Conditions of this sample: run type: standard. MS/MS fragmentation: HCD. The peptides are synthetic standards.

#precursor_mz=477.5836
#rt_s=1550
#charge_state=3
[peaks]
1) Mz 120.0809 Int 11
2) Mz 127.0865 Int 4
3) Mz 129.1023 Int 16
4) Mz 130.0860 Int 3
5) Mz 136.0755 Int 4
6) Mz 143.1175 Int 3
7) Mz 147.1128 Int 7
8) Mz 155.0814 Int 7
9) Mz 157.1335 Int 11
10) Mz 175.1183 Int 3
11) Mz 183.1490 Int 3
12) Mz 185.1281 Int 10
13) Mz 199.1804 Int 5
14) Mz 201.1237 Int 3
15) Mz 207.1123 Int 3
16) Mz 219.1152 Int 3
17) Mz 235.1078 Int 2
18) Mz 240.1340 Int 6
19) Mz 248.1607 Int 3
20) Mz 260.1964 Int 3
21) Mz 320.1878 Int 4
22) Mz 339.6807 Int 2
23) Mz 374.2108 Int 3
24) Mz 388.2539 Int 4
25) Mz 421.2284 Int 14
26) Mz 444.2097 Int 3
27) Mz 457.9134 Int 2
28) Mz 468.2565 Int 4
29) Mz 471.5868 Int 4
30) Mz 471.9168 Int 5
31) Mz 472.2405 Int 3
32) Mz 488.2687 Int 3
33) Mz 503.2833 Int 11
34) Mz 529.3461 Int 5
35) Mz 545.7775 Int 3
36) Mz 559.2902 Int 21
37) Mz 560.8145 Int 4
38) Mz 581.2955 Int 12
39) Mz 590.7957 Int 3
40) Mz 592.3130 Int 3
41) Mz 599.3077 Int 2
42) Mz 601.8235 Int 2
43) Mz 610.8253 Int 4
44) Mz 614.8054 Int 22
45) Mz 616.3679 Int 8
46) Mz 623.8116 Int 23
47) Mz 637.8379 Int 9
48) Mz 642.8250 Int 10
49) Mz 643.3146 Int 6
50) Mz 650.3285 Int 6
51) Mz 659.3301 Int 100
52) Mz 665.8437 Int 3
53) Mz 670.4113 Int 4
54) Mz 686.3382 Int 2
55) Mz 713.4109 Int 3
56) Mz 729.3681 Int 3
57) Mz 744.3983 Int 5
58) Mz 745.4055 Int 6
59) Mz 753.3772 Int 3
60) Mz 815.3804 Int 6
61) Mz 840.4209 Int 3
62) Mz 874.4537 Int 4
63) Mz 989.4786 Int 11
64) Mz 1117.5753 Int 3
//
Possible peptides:
* IAEKDEELDQLK: high, 99%
Precursor mass error: -0.7 ppm | Explained intensity: 63% | Precursor neutral mass: 1429.729 Da | Stretches of unproven order: none
What each peak is: y11++ 659.3301; y10++ 623.8116; y10-H2O++ 614.8054; y9++ 559.2902; y1-H2O 129.1023; y8 989.4786; y4 503.2833; a2 157.1335; b2 185.1281; b11++ 642.8250; y5 616.3679; y1 147.1128; y11-H2O++ 650.3285; y6 745.4055; b7 815.3804; prec-H2O+++ isotope 471.9168; prec-H2O+++ 471.5868; y7 874.4537; y3 388.2539; y2 260.1964; y9 1117.5753; y1-NH3 130.0860; internal AEKD 444.2097; b6 686.3382